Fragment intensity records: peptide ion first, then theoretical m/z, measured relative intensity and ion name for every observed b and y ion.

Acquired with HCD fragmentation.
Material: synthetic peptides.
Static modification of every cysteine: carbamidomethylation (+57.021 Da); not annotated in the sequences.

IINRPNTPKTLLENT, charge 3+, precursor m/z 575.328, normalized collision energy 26
120.066(77.8) "y(1)+"
227.175(44.4) "b(2)+"
234.108(55.6) "y(2)+"
405.235(22.2) "b(7)++"
497.319(33.3) "b(4)+"
568.333(22.2) "b(10)++"
624.875(33.3) "b(11)++"
681.417(55.6) "b(12)++"
690.367(33.3) "y(6)+"
708.415(22.2) "b(6)+"
745.938(100.0) "b(13)++"
749.405(66.7) "y(13)++"
802.960(66.7) "b(14)++"
805.947(11.1) "y(14)++"
809.463(55.6) "b(7)+"

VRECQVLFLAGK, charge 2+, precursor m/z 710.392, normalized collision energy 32
147.113(37.0) "y(1)+"
204.134(75.0) "y(2)+"
275.171(65.0) "y(3)+"
386.692(24.0) "b(6)++"
388.255(31.0) "y(4)+"
443.234(26.0) "b(7)++"
516.768(16.0) "b(8)++"
535.324(22.0) "y(5)+"
573.310(3.0) "b(9)++"
648.408(9.0) "y(6)+"
673.309(15.0) "b(5)+"
772.377(43.0) "b(6)+"
885.461(75.0) "b(7)+"
1032.530(100.0) "b(8)+"
1145.614(48.0) "b(9)+"
1164.608(2.0) "y(10)+"
1216.651(50.0) "b(10)+"
1273.672(24.0) "b(11)+"

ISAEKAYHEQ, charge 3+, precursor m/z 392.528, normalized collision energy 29
147.076(50.0) "y(1)+"
201.123(16.0) "b(2)+"
276.119(10.0) "y(2)+"
388.190(19.0) "y(6)++"
413.178(26.0) "y(3)+"
452.712(8.0) "y(7)++"
488.230(34.0) "y(8)++"
531.746(100.0) "y(9)++"
576.241(7.0) "y(4)+"
647.278(29.0) "y(5)+"
775.373(31.0) "y(6)+"
904.416(26.0) "y(7)+"

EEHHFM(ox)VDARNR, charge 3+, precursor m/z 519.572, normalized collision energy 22
258.654(100.0) "y(4)++"
259.092(3.4) "b(2)+"
396.151(11.9) "b(3)+"
439.219(3.4) "y(7)++"
512.753(23.7) "y(8)++"
533.210(3.4) "b(4)+"
581.283(32.2) "y(9)++"
649.812(11.9) "y(10)++"
691.799(1.7) "b(11)++"
1041.409(20.3) "b(8)+"

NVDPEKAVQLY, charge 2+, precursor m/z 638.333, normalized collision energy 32
182.081(90.0) "y(1)+"
214.119(100.0) "b(2)+"
295.165(59.0) "y(2)+"
329.146(41.0) "b(3)+"
361.216(3.0) "y(6)++"
423.224(3.0) "y(3)+"
474.263(10.0) "y(8)++"
555.241(6.0) "b(5)+"
683.336(5.0) "b(6)+"
721.424(15.0) "y(6)+"
754.373(28.0) "b(7)+"
850.467(3.0) "y(7)+"
853.441(38.0) "b(8)+"
947.520(65.0) "y(8)+"
981.500(42.0) "b(9)+"
1062.547(33.0) "y(9)+"

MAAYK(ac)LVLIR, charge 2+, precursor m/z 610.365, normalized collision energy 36
175.119(29.0) "y(1)+"
203.085(60.0) "b(2)+"
274.122(43.0) "b(3)+"
288.203(14.0) "y(2)+"
392.276(5.0) "y(6)++"
401.287(33.0) "y(3)+"
437.185(2.0) "b(4)+"
473.808(7.0) "y(7)++"
500.355(48.0) "y(4)+"
607.291(3.0) "b(5)+"
613.440(100.0) "y(5)+"
720.375(1.0) "b(6)+"
783.545(85.0) "y(6)+"
946.608(63.0) "y(7)+"
1017.646(70.0) "y(8)+"
1088.683(28.0) "y(9)+"

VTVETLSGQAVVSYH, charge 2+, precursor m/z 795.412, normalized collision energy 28
156.077(35.0) "y(1)+"
201.123(36.0) "b(2)+"
300.192(4.0) "b(3)+"
319.140(15.0) "y(2)+"
406.172(58.0) "y(3)+"
429.234(19.0) "b(4)+"
474.233(1.0) "y(9)++"
505.241(44.0) "y(4)+"
530.282(14.0) "b(5)+"
530.775(1.0) "y(10)++"
581.299(5.0) "y(11)++"
604.309(18.0) "y(5)+"
643.366(9.0) "b(6)+"
645.820(2.0) "y(12)++"
675.346(21.0) "y(6)+"
695.354(4.0) "y(13)++"
730.398(4.0) "b(7)+"
787.420(2.0) "b(8)+"
803.405(8.0) "y(7)+"
860.426(58.0) "y(8)+"
915.478(3.0) "b(9)+"
947.458(100.0) "y(9)+"
986.515(7.0) "b(10)+"
1060.542(36.0) "y(10)+"
1085.584(3.0) "b(11)+"
1161.590(42.0) "y(11)+"
1184.652(2.0) "b(12)+"
1290.632(27.0) "y(12)+"
1389.701(8.0) "y(13)+"

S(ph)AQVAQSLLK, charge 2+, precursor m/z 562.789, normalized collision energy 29
147.113(13.0) "y(1)+"
239.043(2.0) "b(2)+"
260.197(9.0) "y(2)+"
330.208(1.0) "y(6)++"
367.101(16.0) "b(3)+"
373.281(3.0) "y(3)+"
443.771(6.0) "y(8)++"
460.313(14.0) "y(4)+"
466.170(3.0) "b(4)+"
588.372(11.0) "y(5)+"
659.409(69.0) "y(6)+"
758.477(100.0) "y(7)+"
886.536(8.0) "y(8)+"
957.573(4.0) "y(9)+"

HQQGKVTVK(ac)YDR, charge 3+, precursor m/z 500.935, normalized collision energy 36
175.119(50.0) "y(1)+"
266.125(39.0) "b(2)+"
290.146(12.0) "y(2)+"
312.161(6.0) "y(4)++"
339.688(18.0) "b(6)++"
361.695(4.0) "y(5)++"
390.212(5.0) "b(7)++"
394.183(9.0) "b(3)+"
451.205(20.0) "b(4)+"
453.209(46.0) "y(3)+"
525.801(2.0) "y(8)++"
554.311(2.0) "y(9)++"
579.300(25.0) "b(5)+"
618.341(3.0) "y(10)++"
623.315(100.0) "y(4)+"
678.368(4.0) "b(6)+"
722.383(57.0) "y(5)+"
779.416(9.0) "b(7)+"
823.431(95.0) "y(6)+"
878.484(4.0) "b(8)+"
922.499(33.0) "y(7)+"
1050.594(3.0) "y(8)+"
1107.616(6.0) "y(9)+"

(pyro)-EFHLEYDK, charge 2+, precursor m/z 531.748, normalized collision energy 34
147.113(37.0) "y(1)+"
259.108(2.0) "b(2)+"
262.140(27.0) "y(2)+"
396.167(100.0) "b(3)+"
402.698(39.0) "y(6)++"
425.203(25.0) "y(3)+"
476.232(2.0) "y(7)++"
509.251(28.0) "b(4)+"
554.246(25.0) "y(4)+"
638.293(37.0) "b(5)+"
667.330(31.0) "y(5)+"
801.357(5.0) "b(6)+"
804.389(4.0) "y(6)+"
916.384(9.0) "b(7)+"

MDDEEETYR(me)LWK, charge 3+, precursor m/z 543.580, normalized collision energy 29
147.113(8.0) "y(1)+"
247.075(16.0) "b(2)+"
333.192(3.0) "y(2)+"
505.277(7.0) "y(7)++"
569.798(14.0) "y(8)++"
634.320(20.0) "y(9)++"
691.833(51.0) "y(10)++"
749.346(100.0) "y(11)++"
779.456(7.0) "y(5)+"
880.504(11.0) "y(6)+"
1009.547(12.0) "y(7)+"

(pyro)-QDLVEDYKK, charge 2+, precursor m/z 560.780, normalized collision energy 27
147.113(17.0) "y(1)+"
227.066(2.0) "b(2)+"
275.208(8.0) "y(2)+"
340.150(26.0) "b(3)+"
391.208(21.0) "y(6)++"
438.271(21.0) "y(3)+"
439.219(35.0) "b(4)+"
447.750(26.0) "y(7)++"
505.264(2.0) "y(8)++"
553.298(39.0) "y(4)+"
568.261(6.0) "b(5)+"
682.341(100.0) "y(5)+"
781.409(26.0) "y(6)+"
894.493(2.0) "y(7)+"

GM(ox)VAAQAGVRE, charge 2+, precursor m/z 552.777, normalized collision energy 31
205.064(89.0) "b(2)+"
304.133(46.0) "b(3)+"
304.162(8.0) "y(2)+"
375.170(15.0) "b(4)+"
446.207(11.0) "b(5)+"
450.749(4.0) "y(9)++"
460.251(24.0) "y(4)+"
531.289(34.0) "y(5)+"
659.347(39.0) "y(6)+"
730.384(80.0) "y(7)+"
801.421(100.0) "y(8)+"
900.490(70.0) "y(9)+"